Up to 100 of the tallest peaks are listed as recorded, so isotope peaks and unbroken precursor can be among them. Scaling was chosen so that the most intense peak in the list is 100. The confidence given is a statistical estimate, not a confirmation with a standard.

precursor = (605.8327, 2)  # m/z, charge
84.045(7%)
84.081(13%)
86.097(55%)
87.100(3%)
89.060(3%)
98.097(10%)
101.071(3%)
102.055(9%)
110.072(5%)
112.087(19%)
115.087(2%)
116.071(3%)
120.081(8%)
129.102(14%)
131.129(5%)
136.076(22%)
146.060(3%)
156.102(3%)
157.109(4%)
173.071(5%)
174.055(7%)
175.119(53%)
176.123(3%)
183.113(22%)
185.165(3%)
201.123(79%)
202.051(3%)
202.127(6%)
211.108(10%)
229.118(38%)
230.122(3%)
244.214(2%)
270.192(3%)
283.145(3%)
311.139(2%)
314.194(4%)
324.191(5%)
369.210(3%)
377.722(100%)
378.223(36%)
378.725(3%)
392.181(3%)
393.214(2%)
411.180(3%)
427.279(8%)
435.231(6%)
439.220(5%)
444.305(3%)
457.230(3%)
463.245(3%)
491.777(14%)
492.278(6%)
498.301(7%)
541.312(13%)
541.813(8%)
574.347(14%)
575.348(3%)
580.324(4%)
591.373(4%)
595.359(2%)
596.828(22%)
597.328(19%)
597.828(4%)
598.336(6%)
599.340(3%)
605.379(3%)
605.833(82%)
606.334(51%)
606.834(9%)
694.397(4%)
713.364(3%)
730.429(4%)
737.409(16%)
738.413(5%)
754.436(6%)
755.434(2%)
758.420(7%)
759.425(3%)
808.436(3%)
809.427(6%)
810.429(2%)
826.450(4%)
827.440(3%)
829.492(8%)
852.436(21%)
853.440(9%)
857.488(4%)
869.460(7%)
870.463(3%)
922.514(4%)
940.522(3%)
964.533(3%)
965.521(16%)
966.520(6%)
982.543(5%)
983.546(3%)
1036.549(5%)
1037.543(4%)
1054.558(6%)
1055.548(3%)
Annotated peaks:
y1 +R	175.119
y3 +LR	444.305
y4 +F	591.373
y5 +Y	754.436
y5++	377.722
y6 +D	869.460
y6++	435.231
y7 +L	982.543
y7++	491.777
y8++ +V	541.312
b2 +EV	229.118
b4 +LD	457.230
b8	1036.549
y1-H2O	157.109
y2-NH3	314.194
y3-NH3	427.279
y4-NH3	574.347
y5-NH3	737.409
y5-NH3++	369.210
y6-NH3	852.436
y7-H2O	964.533
y7-NH3	965.521
b2-H2O	211.108
b3-H2O	324.191
b4-H2O	439.220
a1	102.055
a2	201.123
prec-H2O++	596.828
prec++	605.833
internal-LR	270.192
internal-YF-CO	283.145
internal-YF	311.139
internal-LDY	392.181
internal-YFLR	580.324
immonium E-H2O	84.045
immonium L/I	86.097
immonium R-NH3	112.087
immonium F	120.081
immonium Y	136.076
immonium L/I isotope	87.100
y1 isotope	176.123
a2 isotope	202.127
b2 isotope	230.122
y5++ isotope	378.223
y5++ 2nd isotope	378.725
y7++ isotope	492.278
y8++ isotope	541.813
y4-NH3 isotope	575.348
prec-H2O++ isotope	597.328
prec-H2O++ 2nd isotope	597.828
prec++ isotope	606.334
prec++ 2nd isotope	606.834
y5-NH3 isotope	738.413
y5 isotope	755.434
y6-NH3 isotope	853.440
y6 isotope	870.463
y7-NH3 isotope	966.520
y7 isotope	983.546
b8 isotope	1037.543
Putative peptide: EVLDYFLRR
Assignment confidence: 0.99
Other candidates: n/a
Modifications: none
Chemical formula: C56H87N15O15
Monoisotopic mass: 1209.6506 Da
Intensity explained: 81%
Cleavages seen: 7 of 8
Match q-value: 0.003
Precursor neutral mass: 1209.651 Da
Stretches of unproven order: L7-R8

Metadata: The sample analysed here came from Homo sapiens. Sample details: material: kidney tumour tissue; clinical group: renal cell carcinoma; extract: HLA class I immunopeptides (W6/32 immunoprecipitation); fraction: 6. Digestion: none; peptides measured without protease treatment. MS used: Q Exactive HF.